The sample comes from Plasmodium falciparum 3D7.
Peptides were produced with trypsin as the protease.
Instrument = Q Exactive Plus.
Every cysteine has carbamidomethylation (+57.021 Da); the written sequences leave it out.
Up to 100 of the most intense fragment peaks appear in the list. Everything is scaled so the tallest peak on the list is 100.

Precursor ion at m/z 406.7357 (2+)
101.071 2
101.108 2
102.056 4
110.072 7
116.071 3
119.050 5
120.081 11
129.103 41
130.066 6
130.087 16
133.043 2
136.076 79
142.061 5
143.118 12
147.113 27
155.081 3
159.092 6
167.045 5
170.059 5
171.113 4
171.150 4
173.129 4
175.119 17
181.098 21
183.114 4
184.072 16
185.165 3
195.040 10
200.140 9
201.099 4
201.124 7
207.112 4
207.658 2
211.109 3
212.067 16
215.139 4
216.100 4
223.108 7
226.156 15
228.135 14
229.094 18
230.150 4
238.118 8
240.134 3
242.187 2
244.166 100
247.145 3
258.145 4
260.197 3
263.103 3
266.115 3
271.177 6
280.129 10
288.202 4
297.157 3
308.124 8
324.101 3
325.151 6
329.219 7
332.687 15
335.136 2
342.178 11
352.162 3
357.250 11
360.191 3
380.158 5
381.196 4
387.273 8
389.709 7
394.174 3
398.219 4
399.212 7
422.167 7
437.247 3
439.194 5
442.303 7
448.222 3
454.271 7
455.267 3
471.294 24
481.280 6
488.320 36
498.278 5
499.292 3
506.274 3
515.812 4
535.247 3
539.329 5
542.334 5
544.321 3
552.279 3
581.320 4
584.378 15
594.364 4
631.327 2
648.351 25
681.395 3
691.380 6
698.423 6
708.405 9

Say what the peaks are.
101.108 imm. K, 129.103 y1-H2O, 130.087 y1-NH3, 147.113 y1, 201.099 a2, 212.067 b2-NH3, 226.156 y2-H2O, 229.094 b2, 244.166 y2, 325.151 b3-NH3, 342.178 b3, 357.250 y3, 398.219 precursor-NH3^2+, 439.194 b4-NH3, 454.271 y4-NH3, 471.294 y4, 552.279 b5-NH3, 584.378 y5, 648.351 b6-H2O, 681.395 y6-NH3, 698.423 y6

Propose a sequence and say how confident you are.
NNINIPK
How sure: good, 95%
Could also be: -

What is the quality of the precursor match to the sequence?
We calculate m/z 406.7349, so the error is +2.0 ppm.

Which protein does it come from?
UVB-resistance protein UVR8 homologue (PF3D7_1137400, Q8IHZ1), residues 172 to 178 (other genes whose proteins hold it: 1).

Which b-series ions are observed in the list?
b2 and b3.

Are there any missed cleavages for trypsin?
Zero.